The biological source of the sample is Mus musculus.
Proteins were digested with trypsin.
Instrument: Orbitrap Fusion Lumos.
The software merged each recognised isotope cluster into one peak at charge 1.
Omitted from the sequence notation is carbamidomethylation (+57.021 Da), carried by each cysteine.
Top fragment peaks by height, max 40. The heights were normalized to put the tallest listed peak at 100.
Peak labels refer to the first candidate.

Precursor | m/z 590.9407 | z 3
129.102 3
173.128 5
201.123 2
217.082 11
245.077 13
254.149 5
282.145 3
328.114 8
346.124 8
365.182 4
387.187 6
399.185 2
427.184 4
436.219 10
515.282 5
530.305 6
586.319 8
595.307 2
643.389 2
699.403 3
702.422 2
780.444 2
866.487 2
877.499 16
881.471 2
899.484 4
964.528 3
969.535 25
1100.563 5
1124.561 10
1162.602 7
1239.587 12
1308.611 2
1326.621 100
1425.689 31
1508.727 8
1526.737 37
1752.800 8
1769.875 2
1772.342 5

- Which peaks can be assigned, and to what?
  173.128  internal TV-CO
201.123  internal TV
217.082  a2
245.077  b2
328.114  b3-H2O
346.124  b3
427.184  b4-H2O
530.305  y5
643.389  y6
780.444  y7
877.499  y8
964.528  y9
1124.561  y10
1239.587  y11
1308.611  y12-H2O
1326.621  y12
1425.689  y13
1508.727  y14-H2O
1526.737  y14

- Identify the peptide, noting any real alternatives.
  DETVSDCSPHIANIGR
Assignment confidence: near certain